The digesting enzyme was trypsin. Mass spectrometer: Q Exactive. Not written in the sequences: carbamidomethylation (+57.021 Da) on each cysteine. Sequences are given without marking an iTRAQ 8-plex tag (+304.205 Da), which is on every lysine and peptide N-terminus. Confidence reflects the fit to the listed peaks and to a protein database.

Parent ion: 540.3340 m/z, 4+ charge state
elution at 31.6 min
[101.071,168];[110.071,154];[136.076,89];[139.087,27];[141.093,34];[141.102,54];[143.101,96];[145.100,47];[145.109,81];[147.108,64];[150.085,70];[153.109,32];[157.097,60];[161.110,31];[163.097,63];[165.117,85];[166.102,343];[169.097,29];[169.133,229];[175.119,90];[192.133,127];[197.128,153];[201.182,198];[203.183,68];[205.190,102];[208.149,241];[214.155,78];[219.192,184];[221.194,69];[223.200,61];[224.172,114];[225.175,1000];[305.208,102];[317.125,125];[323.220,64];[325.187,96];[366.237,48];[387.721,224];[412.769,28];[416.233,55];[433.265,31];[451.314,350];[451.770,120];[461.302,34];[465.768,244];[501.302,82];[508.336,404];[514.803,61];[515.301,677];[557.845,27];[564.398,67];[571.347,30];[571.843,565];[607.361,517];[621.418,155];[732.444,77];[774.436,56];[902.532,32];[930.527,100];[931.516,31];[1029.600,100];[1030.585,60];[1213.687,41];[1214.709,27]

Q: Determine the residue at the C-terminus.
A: Residue: lysine (K).

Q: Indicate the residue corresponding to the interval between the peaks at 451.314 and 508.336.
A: The gap equals 57.022 and corresponds to glycine (G), which has a residue mass of 57.021.

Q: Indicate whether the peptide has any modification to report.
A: Yes, deamidation on N4.

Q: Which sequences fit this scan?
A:
#1 RTPN[+0.9840]GVVLAPVQLGK	high

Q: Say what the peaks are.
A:
ion	m/z
y1	451.31
y2	508.34
y3	621.42
b4	774.44
b4^2+	387.72
b5^2+	416.23
b6	930.53
b6^2+	465.77
b7	1029.60
b7^2+	515.30
b8^2+	571.84
b9^2+	607.36
y4-NH3	732.44
a6	902.53
internal PVQ	325.19
immonium Q	101.07

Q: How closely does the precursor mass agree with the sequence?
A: Calculation gives m/z 540.3347, hence an error of -1.2 ppm.

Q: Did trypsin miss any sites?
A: Total missed: 1 (after R1).

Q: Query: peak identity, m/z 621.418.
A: Peak at m/z 621.418, assigned y3: the last 3 residues (LGK), charge 1+.